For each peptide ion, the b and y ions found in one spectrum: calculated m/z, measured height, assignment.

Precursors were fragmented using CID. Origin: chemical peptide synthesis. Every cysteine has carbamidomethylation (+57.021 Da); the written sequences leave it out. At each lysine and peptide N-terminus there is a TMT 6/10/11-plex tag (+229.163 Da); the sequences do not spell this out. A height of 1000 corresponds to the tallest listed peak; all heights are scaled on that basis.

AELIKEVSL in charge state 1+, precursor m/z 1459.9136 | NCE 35
430.250, 30 = b2; 543.334, 80 = b3; 656.418, 110 = b4; 804.503, 130 = y5; 917.587, 60 = y6
1013.676, 430 = b5; 1030.671, 90 = y7; 1142.719, 1000 = b6; 1159.714, 80 = y8; 1241.787, 840 = b7
1328.819, 370 = b8

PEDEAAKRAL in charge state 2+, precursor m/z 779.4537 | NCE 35
359.240, 20 = y3; 429.790, 60 = y6^2; 456.266, 160 = b2; 494.311, 310 = y7^2; 551.825, 130 = y8^2
571.292, 1000 = b3; 600.337, 60 = b7^2; 616.346, 20 = y9^2; 678.388, 300 = b8^2; 700.335, 420 = b4
713.906, 260 = b9^2; 716.498, 80 = y4; 787.535, 40 = y5; 842.409, 50 = b6; 858.572, 280 = y6
987.615, 960 = y7; 1102.642, 200 = y8; 1199.667, 30 = b7; 1231.684, 20 = y9

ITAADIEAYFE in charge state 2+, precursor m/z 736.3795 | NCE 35
295.129, 444 = y2; 343.254, 56 = b1; 444.302, 28 = b2; 458.192, 167 = y3; 515.339, 56 = b3
529.229, 83 = y4; 586.376, 56 = b4; 658.272, 222 = y5; 701.403, 222 = b5; 771.356, 28 = y6
814.487, 194 = b6; 886.383, 56 = y7; 943.530, 194 = b7; 957.420, 28 = y8; 1014.567, 639 = b8
1129.505, 28 = y10; 1177.630, 1000 = b9

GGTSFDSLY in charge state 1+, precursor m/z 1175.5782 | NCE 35
445.261, 40 = b3; 532.293, 70 = b4; 679.361, 70 = b5; 794.388, 1000 = b6; 881.420, 350 = b7
994.504, 410 = b8

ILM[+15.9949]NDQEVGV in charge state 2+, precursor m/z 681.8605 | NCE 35
274.176, 133 = y3; 456.338, 67 = b2; 603.374, 133 = b3; 832.444, 67 = b5; 960.502, 200 = b6
1020.467, 67 = y9; 1089.545, 1000 = b7; 1188.613, 67 = b8

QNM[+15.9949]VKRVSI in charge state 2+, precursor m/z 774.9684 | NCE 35
219.134, 10 = y2; 358.229, 100 = b1; 416.284, 20 = y5^2; 472.272, 60 = b2; 474.303, 60 = y4
538.320, 40 = b5^2; 539.336, 30 = y7^2; 596.358, 30 = y8^2; 616.371, 200 = b6^2; 619.307, 40 = b3
665.905, 340 = b7^2; 709.421, 220 = b8^2; 718.376, 1000 = b4; 831.561, 30 = y5; 930.630, 40 = y6
1075.633, 40 = b5; 1077.665, 50 = y7; 1191.708, 30 = y8; 1330.803, 60 = b7

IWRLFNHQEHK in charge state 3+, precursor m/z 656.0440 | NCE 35
343.254, 182 = b1; 376.276, 818 = y1; 454.251, 182 = y5^2; 473.297, 91 = b5^2; 513.335, 1000 = y2
530.319, 273 = b6^2; 584.807, 273 = y7^2; 598.848, 636 = b7^2; 641.349, 273 = y8^2; 642.377, 727 = y3
662.877, 273 = b8^2; 719.399, 273 = y9^2; 727.399, 818 = b9^2; 770.436, 182 = y4; 795.928, 636 = b10^2
812.439, 455 = y10^2; 907.495, 727 = y5; 945.587, 91 = b5; 1059.630, 91 = b6; 1196.689, 91 = b7